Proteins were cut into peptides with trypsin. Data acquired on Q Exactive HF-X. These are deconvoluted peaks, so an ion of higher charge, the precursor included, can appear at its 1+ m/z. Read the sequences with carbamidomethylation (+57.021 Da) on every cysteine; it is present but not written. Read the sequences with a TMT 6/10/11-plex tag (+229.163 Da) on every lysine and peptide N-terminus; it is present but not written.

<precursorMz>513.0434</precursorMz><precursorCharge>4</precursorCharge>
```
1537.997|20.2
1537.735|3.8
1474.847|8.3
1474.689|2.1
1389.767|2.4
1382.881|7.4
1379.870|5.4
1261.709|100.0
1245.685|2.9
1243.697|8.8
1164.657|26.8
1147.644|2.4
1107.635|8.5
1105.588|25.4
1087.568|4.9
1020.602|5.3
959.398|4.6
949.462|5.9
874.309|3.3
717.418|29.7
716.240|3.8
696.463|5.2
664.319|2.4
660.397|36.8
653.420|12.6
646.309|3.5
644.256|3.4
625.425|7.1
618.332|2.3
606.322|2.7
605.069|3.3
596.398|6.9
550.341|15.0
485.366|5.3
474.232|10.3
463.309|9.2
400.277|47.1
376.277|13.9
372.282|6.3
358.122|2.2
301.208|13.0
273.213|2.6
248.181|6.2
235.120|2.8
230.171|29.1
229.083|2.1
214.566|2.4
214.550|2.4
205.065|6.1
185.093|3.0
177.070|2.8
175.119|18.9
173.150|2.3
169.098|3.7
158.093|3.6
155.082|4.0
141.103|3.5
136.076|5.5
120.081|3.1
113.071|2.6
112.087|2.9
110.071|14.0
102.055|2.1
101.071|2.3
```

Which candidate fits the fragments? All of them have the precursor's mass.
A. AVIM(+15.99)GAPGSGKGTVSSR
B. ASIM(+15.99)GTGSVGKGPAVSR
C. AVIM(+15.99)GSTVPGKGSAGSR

Answer: A, AVIM(+15.99)GAPGSGKGTVSSR.

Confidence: very strong, 99%
Matched peaks: 112.087 is Imm-R-NH3, 141.103 is int. AP-CO, 155.082 is int. PG, 158.093 is y1-NH3, 169.098 is int. AP, 175.119 is y1, 177.070 is int. M(+15.99)G-CO, 205.065 is int. M(+15.99)G, 230.171 is cleaved tag, 273.213 is a1, 301.208 is b1, 372.282 is a2, 400.277 is b2, 485.366 is a3, 596.398 is b4-CH4SO, 606.322 is y6, 653.420 is b5-CH4SO, 660.397 is b4, 717.418 is b5, 1020.602 is y8, 1107.635 is y9, 1164.657 is y10, 1243.697 is y11-H2O, 1261.709 is y11, 1389.767 is y13